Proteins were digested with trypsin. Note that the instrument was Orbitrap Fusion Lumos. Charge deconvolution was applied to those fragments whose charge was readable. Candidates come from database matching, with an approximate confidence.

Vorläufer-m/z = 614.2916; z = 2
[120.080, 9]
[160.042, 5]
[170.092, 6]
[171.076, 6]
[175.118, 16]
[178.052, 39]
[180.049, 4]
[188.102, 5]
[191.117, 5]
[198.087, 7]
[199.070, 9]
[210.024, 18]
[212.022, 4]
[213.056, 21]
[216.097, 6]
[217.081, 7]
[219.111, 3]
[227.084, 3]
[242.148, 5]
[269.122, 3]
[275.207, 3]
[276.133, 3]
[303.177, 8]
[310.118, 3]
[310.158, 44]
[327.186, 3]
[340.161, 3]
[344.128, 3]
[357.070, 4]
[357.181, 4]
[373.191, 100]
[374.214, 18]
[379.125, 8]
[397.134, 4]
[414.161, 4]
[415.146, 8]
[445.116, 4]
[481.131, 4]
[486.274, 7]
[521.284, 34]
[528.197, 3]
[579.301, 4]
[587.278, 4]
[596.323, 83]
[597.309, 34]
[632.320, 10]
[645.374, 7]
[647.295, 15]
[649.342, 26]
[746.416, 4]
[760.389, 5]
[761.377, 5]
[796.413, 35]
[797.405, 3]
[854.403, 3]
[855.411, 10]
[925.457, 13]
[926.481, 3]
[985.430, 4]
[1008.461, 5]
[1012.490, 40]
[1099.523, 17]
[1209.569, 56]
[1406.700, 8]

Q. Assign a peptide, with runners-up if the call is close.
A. QSSEFQFAQR [almost certain]

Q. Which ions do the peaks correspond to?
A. 175.118 = y1, 303.177 = y2, 374.214 = y3, 521.284 = y4, 649.342 = y5, 796.413 = y6, 925.457 = y7, 1012.490 = y8, 1099.523 = y9, 216.097 = b2, 357.181 = y3-NH3, 632.320 = y5-NH3, 198.087 = b2-H2O, 199.070 = b2-NH3, 414.161 = b4-H2O, 415.146 = b4-NH3, 188.102 = a2, 120.080 = Imm-F

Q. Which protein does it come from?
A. Ribosomal RNA processing protein 1 homolog B (Rrp1b, Q91YK2), residues 6 to 15.